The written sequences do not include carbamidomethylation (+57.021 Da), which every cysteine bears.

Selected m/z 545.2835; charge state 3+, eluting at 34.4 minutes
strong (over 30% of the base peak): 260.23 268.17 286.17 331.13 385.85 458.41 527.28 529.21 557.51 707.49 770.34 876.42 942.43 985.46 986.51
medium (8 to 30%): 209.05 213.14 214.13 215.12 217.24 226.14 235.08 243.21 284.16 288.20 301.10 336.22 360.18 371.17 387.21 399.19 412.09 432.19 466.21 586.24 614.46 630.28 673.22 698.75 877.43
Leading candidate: GYWNKPEETAAVLR
Match probability: 99%
PTMs: none | Formula: C74H112N20O22 | Mass error: +1.6 ppm | Intensity explained: 35% | Cleavages seen: 9 of 13
Ions assigned: 288.20 = y2; 371.17 = y7-H2O++; 387.21 = y3; 458.41 = y4; 529.21 = y5; 557.51 = y10++; 614.46 = y11++; 630.28 = y6; 707.49 = y12++; 985.46 = y9; 986.51 = y9 iso1

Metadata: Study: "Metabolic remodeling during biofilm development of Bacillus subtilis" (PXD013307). This sample is of Bacillus subtilis subsp. subtilis NCIB 3610 = ATCC 6051 = DSM 10 origin. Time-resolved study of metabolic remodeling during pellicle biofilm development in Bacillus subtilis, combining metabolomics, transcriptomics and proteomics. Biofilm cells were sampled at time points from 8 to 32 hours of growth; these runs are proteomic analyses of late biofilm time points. Sample details: strain: NCIB 3610; material: pellicle biofilm cells; time: 28 h. The proteins had been digested by trypsin. Note that fragmentation was by HCD. Expect fragment mass errors of up to 0.5 m/z.